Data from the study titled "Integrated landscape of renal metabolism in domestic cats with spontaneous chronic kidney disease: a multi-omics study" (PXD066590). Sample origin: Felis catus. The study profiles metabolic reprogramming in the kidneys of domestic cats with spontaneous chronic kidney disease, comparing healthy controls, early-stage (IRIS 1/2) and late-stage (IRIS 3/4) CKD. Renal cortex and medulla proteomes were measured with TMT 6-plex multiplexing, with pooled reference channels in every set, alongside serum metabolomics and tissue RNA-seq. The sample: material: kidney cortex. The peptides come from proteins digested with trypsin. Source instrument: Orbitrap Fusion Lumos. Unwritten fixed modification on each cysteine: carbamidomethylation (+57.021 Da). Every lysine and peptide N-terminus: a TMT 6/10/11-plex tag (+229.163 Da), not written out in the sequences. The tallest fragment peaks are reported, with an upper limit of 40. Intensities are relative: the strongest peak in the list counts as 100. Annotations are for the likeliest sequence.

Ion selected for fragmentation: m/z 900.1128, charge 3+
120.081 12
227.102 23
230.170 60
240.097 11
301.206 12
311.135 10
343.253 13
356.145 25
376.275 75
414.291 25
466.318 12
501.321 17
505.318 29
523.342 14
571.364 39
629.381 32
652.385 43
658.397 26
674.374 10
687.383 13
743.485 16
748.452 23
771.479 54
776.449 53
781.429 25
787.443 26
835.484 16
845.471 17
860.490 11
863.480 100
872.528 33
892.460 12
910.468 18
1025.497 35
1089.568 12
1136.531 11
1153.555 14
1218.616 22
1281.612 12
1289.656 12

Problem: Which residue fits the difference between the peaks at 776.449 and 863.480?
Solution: Observed 87.031, residue mass 87.032, matched to serine (S).

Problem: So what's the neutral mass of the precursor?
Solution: From (m/z − 1.00728) × 3 we get 2697.317 Da.

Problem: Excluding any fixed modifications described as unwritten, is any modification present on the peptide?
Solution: Nope.

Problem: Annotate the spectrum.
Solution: 120.081 [immonium F], 227.102 [internal PE], 230.170 [whole tag], 301.206 [b1], 356.145 [internal PEE], 376.275 [y1], 414.291 [b2], 501.321 [b3], 505.318 [y2], 629.381 [b5], 652.385 [y3], 748.452 [a6], 776.449 [b6], 781.429 [y4], 835.484 [a7], 845.471 [b7-H2O], 863.480 [b7], 892.460 [y5-H2O], 910.468 [y5], 1025.497 [y6], 1089.568 [b9], 1136.531 [y7-NH3], 1153.555 [y7], 1218.616 [b10], 1281.612 [y8], 1289.656 [b11]

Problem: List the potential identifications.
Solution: ALSAGFSPEEAQQQDEEFEK
Estimated probability: 0.99
Alternative assignments: n/a

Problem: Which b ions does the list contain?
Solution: b1, b2, b3, b5, b6, b7, b9, b10 and b11.

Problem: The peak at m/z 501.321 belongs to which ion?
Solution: m/z 501.321 represents b3, namely the first 3 residues (ALS), charge 1+.

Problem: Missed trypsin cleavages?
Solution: None.

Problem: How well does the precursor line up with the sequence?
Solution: The computed m/z is 900.1131; the error is therefore -0.4 ppm.